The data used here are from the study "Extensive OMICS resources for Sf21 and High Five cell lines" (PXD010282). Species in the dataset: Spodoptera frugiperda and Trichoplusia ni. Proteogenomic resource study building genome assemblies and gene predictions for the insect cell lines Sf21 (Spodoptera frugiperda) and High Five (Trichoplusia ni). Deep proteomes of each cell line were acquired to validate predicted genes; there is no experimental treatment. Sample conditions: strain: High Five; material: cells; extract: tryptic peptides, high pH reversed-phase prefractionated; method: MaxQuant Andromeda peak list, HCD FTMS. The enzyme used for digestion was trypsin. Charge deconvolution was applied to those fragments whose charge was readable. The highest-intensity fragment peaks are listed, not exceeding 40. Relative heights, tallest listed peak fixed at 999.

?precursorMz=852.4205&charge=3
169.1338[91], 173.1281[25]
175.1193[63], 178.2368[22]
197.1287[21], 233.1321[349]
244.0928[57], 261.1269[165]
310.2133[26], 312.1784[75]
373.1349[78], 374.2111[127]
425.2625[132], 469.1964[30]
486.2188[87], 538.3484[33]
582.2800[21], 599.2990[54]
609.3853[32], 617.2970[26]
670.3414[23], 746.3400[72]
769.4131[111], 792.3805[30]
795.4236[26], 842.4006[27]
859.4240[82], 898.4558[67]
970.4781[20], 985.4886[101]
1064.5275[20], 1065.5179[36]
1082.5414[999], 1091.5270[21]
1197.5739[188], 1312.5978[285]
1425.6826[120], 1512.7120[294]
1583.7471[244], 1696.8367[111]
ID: M[+15.9949]IINEELLASLDDPSEC[+57.0215]AILHR [0.99]
Modifications: oxidation on M1 and carbamidomethylation on C17
Chemical formula: C108H179N29O38S2
Cleavages seen: 19 of 21
Order not fixed by the main ion series: M1-I2, N4-E5
Peak assignments:
- 175.1193: y(1)
- 197.1287: b(2)-CH4SO
- 233.1321: a(2)
- 244.0928: NE internal
- 261.1269: b(2)
- 310.2133: b(3)-CH4SO
- 312.1784: y(2)
- 373.1349: NEE internal
- 374.2111: b(3)
- 425.2625: y(3)
- 486.2188: INEE internal
- 538.3484: y(4)
- 609.3853: y(5)
- 617.2970: b(5)
- 746.3400: b(6)
- 769.4131: y(6)
- 792.3805: y(14)²⁺
- 795.4236: b(7)-CH4SO
- 842.4006: b(7)-NH3
- 859.4240: b(7)
- 898.4558: y(7)
- 985.4886: y(8)
- 1064.5275: y(9)-H2O
- 1065.5179: y(9)-NH3
- 1082.5414: y(9)
- 1091.5270: y(19)²⁺
- 1197.5739: y(10)
- 1312.5978: y(11)
- 1425.6826: y(12)
- 1512.7120: y(13)
- 1583.7471: y(14)
- 1696.8367: y(15)